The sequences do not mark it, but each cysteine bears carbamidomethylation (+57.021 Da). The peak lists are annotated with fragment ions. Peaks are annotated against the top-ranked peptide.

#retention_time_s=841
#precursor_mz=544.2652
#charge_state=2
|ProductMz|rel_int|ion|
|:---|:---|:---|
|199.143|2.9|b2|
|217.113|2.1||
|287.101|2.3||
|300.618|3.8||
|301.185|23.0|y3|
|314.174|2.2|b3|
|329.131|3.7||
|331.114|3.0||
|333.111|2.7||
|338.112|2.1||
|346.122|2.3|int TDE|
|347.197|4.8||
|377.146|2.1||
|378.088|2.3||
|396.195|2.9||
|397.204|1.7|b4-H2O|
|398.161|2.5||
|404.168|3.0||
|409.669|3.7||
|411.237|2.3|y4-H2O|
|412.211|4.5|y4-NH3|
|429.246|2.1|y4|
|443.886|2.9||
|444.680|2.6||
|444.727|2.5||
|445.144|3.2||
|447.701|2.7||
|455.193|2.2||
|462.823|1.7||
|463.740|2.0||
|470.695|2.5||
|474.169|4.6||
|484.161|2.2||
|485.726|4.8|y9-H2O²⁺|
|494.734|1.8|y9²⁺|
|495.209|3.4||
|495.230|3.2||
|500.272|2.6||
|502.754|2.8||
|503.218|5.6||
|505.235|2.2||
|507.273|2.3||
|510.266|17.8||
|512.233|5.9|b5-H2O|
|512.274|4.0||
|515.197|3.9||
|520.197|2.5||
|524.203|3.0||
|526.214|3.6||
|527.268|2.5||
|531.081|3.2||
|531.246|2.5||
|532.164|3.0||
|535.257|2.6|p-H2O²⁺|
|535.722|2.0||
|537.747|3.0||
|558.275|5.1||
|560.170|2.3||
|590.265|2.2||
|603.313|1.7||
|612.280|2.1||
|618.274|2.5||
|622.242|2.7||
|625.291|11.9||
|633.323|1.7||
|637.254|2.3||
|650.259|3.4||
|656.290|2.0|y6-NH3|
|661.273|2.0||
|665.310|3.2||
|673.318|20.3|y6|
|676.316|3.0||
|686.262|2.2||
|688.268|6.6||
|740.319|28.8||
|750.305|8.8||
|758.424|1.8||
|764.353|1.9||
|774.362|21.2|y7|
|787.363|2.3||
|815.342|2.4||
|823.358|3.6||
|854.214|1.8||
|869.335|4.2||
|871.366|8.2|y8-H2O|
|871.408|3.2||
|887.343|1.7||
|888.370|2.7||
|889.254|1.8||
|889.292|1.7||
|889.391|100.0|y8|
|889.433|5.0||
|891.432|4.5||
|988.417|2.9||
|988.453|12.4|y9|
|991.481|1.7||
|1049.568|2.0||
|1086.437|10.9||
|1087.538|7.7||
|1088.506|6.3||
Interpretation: VVDTDEQPGK
Assignment confidence: near certain, 99%
Formula: C45H74N12O19
Precursor mass error: -3.2 ppm
Share of listed intensity explained: 42%
Backbone bonds with an ion: 6 of 9
Protein: Acetyl-CoA acetyltransferase (CCNA_00938, A0A0H3C4Z7)
Protein positions: 216-225
Measured neutral mass: 1086.516 Da
Peptide ends: one end was not made by the enzyme

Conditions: The sample is from Caulobacter vibrioides NA1000. The sample: strain: NA1000; medium: PYE. The enzyme used for digestion was trypsin. Measured on timsTOF Pro.